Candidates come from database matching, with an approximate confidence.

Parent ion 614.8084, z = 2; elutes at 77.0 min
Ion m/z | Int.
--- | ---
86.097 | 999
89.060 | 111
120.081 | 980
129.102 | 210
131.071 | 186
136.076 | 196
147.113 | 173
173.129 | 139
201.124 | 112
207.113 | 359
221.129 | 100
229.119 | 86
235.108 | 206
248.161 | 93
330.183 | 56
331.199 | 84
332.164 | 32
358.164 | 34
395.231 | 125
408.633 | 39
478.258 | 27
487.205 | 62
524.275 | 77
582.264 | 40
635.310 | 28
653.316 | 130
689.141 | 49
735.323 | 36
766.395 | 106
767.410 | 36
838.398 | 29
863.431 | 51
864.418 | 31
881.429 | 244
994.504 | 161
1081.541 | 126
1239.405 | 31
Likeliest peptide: FSIDIEEFTK
ID confidence: 0.99
Modifications: none | Elemental formula: C57H85N11O19 | Precursor mass error: -0.1 ppm | Bonds covered: 9 of 9 | Species: Plasmodium falciparum | Measured neutral mass: 1227.602 Da
Assigned peaks:
immonium L/I: 86.097
immonium F: 120.081
a2: 207.113
y7: 881.429
y1-H2O: 129.102
b2: 235.108
y1: 147.113
y8: 994.504
SI-CO internal: 173.129
y5: 653.316
y9: 1081.541
y3: 395.231
SI internal: 201.124
y6: 766.395
y2: 248.161
ID internal: 229.119
y4: 524.275
DIEE internal: 487.205
b3-H2O: 330.183
DIE internal: 358.164
y5-H2O: 635.310

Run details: The sample was sourced from Plasmodium falciparum 3D7. Formaldehyde cross-linked ring-stage parasites, nuclear chromatin sonicated, anti-HA immunoprecipitation of dCas9-3HA, on-bead trypsin/LysC digestion, C18 StageTip desalting; nanoLC-MS/MS data-dependent label-free on Q Exactive HF-X. Experimental condition: strain: 3D7. Proteins were digested with trypsin. Acquired on Q Exactive HF-X with HCD.